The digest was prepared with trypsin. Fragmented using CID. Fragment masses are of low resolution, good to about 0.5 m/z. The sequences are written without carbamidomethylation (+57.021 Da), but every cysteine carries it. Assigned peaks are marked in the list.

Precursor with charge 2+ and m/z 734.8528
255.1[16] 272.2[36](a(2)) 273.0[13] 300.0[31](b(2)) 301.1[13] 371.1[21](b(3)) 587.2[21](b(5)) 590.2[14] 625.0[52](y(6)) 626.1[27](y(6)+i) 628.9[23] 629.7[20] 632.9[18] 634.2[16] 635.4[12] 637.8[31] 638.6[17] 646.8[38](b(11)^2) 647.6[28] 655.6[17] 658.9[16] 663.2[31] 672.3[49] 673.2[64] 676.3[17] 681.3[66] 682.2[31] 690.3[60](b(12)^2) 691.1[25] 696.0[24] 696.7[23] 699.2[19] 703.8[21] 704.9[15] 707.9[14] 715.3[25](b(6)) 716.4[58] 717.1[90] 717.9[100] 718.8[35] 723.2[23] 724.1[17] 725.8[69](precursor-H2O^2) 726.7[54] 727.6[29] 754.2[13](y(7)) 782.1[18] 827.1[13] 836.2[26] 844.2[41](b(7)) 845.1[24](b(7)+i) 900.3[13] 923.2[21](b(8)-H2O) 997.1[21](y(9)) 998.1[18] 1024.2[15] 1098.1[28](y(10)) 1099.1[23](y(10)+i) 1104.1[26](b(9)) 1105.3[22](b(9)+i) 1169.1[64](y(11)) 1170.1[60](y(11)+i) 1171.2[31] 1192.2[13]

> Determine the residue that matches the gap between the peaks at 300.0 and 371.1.
For a gap of 71.1, the match is alanine (A), with residue mass 71.0.

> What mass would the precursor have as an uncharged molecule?
The value is 1467.691 Da, the product of (m/z − 1.00728) and 2.

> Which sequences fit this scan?
WLATDKEPYSTSA (0.99)